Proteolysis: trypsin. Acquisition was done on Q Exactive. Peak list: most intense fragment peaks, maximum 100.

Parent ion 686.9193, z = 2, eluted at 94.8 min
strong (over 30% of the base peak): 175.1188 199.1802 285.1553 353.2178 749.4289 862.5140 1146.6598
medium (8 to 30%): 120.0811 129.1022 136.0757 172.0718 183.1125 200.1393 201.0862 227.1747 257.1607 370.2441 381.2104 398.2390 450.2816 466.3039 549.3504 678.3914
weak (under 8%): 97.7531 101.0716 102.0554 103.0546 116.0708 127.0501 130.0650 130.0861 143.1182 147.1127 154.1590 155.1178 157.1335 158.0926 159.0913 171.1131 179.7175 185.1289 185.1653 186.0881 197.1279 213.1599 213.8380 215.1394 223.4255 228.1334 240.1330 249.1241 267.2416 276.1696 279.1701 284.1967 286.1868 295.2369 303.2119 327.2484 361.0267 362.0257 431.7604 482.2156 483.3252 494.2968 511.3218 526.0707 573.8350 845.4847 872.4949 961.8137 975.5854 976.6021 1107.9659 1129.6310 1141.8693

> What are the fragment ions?
mz,ion
175.1188,y1
303.2119,y2
450.2816,y3
549.3504,y4
678.3914,y5
749.4289,y6
862.5140,y7
431.7604,y7²⁺
1146.6598,y10
573.8350,y10²⁺
227.1747,b2
284.1967,b3
398.2390,b4
511.3218,b5
158.0926,y1-NH3
286.1868,y2-NH3
845.4847,y7-NH3
1129.6310,y10-NH3
381.2104,b4-NH3
494.2968,b5-NH3
199.1802,a2
370.2441,a4
483.3252,a5
143.1182,internal LG-CO
157.1335,internal IA-CO
171.1131,internal LG
172.0718,internal GN
185.1289,internal IA
200.1393,internal NI-CO
201.0862,internal AE
228.1334,internal NI
276.1696,internal FK
285.1553,internal LGN
102.0554,immonium E
120.0811,immonium F

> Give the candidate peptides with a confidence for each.
ILGNIIAEVFKR, very strong, 99%

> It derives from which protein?
DNA-directed RNA polymerase subunit beta' (rpoC, A0A0B6AHY8), residues 619 to 630.

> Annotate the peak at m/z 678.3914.
m/z 678.3914 represents y5, namely the last 5 residues (EVFKR), charge 1+.

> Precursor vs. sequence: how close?
Calculation gives m/z 686.9192, hence an error of +0.2 ppm.